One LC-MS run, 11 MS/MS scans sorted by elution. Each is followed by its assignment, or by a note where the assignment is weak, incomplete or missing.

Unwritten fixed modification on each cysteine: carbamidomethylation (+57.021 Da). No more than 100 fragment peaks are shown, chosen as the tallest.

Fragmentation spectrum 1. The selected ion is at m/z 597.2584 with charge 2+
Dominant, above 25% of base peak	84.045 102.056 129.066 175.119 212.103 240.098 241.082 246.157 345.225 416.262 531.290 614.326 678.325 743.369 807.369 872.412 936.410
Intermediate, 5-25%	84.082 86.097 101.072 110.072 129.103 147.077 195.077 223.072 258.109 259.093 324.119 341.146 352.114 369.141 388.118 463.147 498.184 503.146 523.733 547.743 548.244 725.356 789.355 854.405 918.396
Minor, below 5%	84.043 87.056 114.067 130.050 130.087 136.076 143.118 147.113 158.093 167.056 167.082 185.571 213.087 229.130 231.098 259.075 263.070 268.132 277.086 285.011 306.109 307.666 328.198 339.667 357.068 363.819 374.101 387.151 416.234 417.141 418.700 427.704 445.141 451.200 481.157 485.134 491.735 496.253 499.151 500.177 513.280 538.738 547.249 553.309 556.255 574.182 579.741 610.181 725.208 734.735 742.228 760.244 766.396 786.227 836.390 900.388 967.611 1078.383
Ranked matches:
- EQEEM(ox)DAVAR 0.99
Peaks accounted for:
ion	m/z
Imm-E-H2O	84.045
Imm-Q	101.072
a1	102.056
y1-NH3	158.093
y1	175.119
y2-NH3	229.130
int. EE-CO	231.098
b2-H2O	240.098
b2-NH3	241.082
y2	246.157
b2	258.109
int. EM(ox)-H2O	259.075
int. EE	259.093
int. M(ox)D	263.070
int. EM(ox)	277.086
y6-CH4SO²⁺	307.666
y3-NH3	328.198
y6²⁺	339.667
y3	345.225
b3-H2O	369.141
b3	387.151
y4	416.262
int. EM(ox)DA	463.147
b4-H2O	498.184
y5-H2O	513.280
y9-H2O²⁺	523.733
y5	531.290
y6-CH4SO	614.326
y6	678.325
y7-CH4SO	743.369
b6-H2O	760.244
y7-H2O	789.355
y7	807.369
y8-CH4SO	872.412
y8-H2O	918.396
y8	936.410

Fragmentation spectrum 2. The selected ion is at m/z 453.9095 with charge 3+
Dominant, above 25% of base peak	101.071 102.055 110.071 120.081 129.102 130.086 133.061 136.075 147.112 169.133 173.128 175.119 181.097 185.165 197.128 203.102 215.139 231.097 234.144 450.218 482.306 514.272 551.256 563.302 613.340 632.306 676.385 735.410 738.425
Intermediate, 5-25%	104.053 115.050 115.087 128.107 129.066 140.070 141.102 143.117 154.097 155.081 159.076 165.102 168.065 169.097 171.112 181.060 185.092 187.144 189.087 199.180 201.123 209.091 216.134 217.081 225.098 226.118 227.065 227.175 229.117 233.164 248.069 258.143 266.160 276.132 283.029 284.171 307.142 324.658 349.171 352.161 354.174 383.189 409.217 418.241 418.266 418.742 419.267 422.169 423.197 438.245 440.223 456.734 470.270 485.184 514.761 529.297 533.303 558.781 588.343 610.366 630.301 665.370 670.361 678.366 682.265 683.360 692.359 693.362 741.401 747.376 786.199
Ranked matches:
- DHVAQPVVPQNR 0.90
Peaks accounted for:
ion	m/z
Imm-Q	101.071
Imm-H	110.071
y1	175.119
a2	225.098
b5²⁺	276.132
b6²⁺	324.658
b3	352.161
b4	423.197
y4	514.272
b5	551.256
y5	613.340
b6-H2O	630.301
b7	747.376

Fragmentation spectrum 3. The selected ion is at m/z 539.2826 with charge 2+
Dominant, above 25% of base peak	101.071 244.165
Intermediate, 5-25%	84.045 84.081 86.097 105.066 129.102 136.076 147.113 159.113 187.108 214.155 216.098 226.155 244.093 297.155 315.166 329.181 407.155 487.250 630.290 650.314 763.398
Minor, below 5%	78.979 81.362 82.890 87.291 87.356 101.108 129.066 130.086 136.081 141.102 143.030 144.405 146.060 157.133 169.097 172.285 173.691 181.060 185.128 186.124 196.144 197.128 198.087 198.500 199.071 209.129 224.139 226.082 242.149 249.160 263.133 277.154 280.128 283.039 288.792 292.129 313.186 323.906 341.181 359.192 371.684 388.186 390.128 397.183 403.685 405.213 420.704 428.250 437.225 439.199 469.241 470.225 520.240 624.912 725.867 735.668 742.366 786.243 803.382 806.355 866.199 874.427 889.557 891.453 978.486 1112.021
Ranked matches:
- VSQLYQDPK 0.99
Peaks accounted for:
ion	m/z
Imm-Q-NH3	84.045
Imm-K-NH3	84.081
Imm-L/I	86.097
Imm-Q	101.071
Imm-K	101.108
y1-H2O	129.102
y1-NH3	130.086
Imm-Y	136.076
y1	147.113
a2	159.113
b2-H2O	169.097
b2	187.108
int. SQ-H2O	198.087
int. QL-CO	214.155
int. SQ	216.098
y2-H2O	226.155
int. QL	242.149
int. QD	244.093
y2	244.165
int. LY-CO	249.160
int. LY	277.154
int. YQ	292.129
b3-H2O	297.155
b3	315.166
int. SQL	329.181
y3-H2O	341.181
y3	359.192
int. QLY	405.213
int. YQD	407.155
b4	428.250
y7-H2O²⁺	437.225
y4-H2O	469.241
y4-NH3	470.225
y4	487.250
int. LYQD	520.240
y5	650.314
y6	763.398
y7-NH3	874.427
y7	891.453
y8	978.486

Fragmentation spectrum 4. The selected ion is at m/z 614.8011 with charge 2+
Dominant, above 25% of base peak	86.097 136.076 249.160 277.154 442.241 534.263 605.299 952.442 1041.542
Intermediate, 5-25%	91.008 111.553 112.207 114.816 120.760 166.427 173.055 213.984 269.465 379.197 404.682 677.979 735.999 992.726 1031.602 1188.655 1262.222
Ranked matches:
- YLAEFATGNSR 0.90
Peaks accounted for:
ion	m/z
Imm-L/I	86.097
Imm-Y	136.076
a2	249.160
b2	277.154
y5	534.263
y6	605.299
y9	952.442

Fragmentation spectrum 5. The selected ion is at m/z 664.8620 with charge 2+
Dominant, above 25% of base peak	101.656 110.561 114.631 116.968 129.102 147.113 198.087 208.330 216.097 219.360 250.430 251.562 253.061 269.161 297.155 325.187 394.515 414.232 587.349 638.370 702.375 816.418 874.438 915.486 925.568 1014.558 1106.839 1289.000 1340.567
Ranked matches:
- GASVVVNDLGGNVK 0.99
Peaks accounted for:
ion	m/z
y1-H2O	129.102
y1	147.113
b3-H2O	198.087
b3	216.097
b4-H2O	297.155
b5	414.232
y6	587.349
y7	702.375
y8	816.418
y9	915.486
y10	1014.558

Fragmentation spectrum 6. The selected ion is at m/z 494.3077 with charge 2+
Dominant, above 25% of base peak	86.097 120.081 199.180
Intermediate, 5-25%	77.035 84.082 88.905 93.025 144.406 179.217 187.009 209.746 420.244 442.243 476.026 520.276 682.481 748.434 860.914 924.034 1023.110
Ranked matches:
- LLEIVTATK 0.60
- something unlisted 0.40
Peaks accounted for:
ion	m/z
Imm-K-NH3	84.082
Imm-L/I	86.097
a2	199.180
y4	420.244

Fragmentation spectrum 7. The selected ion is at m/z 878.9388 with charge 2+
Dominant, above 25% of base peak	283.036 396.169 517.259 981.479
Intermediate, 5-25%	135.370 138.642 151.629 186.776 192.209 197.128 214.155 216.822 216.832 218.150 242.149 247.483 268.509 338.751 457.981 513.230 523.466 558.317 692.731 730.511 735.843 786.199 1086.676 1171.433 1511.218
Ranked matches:
- QLSNSFVPMHVPSDAK 0.90
Peaks accounted for:
ion	m/z
a2	214.155
y2	218.150
b2	242.149
b5-NH3	513.230
y5	517.259
y9	981.479

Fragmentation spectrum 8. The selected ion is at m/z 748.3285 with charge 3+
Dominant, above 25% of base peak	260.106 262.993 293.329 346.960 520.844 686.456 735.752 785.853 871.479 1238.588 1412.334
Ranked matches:
- VCECYGATEGNMGFVNHIGK 0.60
- something unlisted 0.40
Peaks accounted for:
ion	m/z
b2	260.106
y8	871.479

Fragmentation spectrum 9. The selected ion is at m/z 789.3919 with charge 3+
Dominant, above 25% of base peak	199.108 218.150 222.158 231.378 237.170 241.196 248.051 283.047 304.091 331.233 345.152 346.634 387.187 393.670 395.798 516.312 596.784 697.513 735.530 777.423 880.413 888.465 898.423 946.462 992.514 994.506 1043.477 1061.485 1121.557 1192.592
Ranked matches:
- TGVEQGPTAGYLAESQNFGQLAK 0.90
Peaks accounted for:
ion	m/z
int. PT	199.108
y2	218.150
y3	331.233
b4	387.187
y5	516.312
y7	777.423
b10-H2O	880.413
b10	898.423
y9	992.514
b11-H2O	1043.477
b11	1061.485
y10	1121.557
y11	1192.592

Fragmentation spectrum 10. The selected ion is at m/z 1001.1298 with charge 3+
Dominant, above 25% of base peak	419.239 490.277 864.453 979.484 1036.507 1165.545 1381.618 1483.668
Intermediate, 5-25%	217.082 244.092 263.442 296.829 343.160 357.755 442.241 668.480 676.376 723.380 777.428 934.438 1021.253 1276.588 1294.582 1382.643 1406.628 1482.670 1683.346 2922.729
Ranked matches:
- ALYDGADQVVENMLTSEEGDSTSVAPFR 0.90
Peaks accounted for:
ion	m/z
int. SE	217.082
int. DQ	244.092
int. DQV	343.160
y3	419.239
y4	490.277
y6	676.376
y7	777.428
y8	864.453
y9	979.484
y10	1036.507
y11	1165.545
y12-H2O	1276.588
y12	1294.582
y13	1381.618
b13	1406.628
y14	1482.670
y14 iso1	1483.668

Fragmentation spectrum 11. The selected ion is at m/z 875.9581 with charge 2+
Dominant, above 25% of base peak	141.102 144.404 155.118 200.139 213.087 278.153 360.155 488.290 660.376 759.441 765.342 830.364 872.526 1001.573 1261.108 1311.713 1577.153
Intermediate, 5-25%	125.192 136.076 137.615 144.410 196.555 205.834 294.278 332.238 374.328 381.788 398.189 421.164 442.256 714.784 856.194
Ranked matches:
- NIPDFYEIVTAPIMK 0.99
Peaks accounted for:
ion	m/z
Imm-Y	136.076
a2	200.139
y2	278.153
int. PDF	360.155
y4	488.290
y6	660.376
y7	759.441
int. PDFYEI	765.342
y8	872.526
y9	1001.573
y11	1311.713

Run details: Material from Sparus aurata was analysed. Enzyme used for proteolysis: trypsin. The instrument was Q Exactive.